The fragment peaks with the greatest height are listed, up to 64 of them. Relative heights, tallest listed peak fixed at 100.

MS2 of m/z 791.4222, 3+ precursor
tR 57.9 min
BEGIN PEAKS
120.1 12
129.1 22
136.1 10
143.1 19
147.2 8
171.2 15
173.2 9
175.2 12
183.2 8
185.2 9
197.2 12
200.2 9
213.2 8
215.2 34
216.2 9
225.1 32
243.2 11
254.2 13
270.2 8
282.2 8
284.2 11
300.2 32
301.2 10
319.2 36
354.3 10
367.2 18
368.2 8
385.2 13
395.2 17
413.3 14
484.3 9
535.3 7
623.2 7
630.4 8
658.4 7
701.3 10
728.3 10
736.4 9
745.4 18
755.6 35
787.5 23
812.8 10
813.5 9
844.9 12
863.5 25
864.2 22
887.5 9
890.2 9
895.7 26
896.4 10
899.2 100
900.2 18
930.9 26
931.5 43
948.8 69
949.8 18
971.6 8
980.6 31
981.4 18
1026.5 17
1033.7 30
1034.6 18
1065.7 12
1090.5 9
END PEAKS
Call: ELGLVATDTLRLPM[Oxidation]TPITDSGR (prob. 0.99)
Modifications: oxidation on M14
Calculated monoisotopic mass: 2371.2417 Da
Precursor error: +1.3 ppm
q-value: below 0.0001
Peak identities: y1 at 175.2; y3 at 319.2; y5 at 535.3; y7 at 745.4; y10 at 1090.5; y14^2 at 787.5; y15^2 at 844.9; y16^2 at 895.7; y17^2 at 930.9; y18^2 at 980.6; y20^2 at 1065.7; b2 at 243.2; b3 at 300.2; b4 at 413.3; b16^2 at 863.5; y6-18 at 630.4; y18-18^2 at 971.6; b2-18 at 225.1; b3-18 at 282.2; b4-18 at 395.2; a2 at 215.2

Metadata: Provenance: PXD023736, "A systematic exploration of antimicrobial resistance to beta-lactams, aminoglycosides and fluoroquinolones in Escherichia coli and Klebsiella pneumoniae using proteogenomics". Biological source: Escherichia coli. For digestion, trypsin was used. Mass spectrometer: Orbitrap Fusion Lumos. Fragmentation method: HCD. MS2 resolution: low (0.5 m/z tolerance).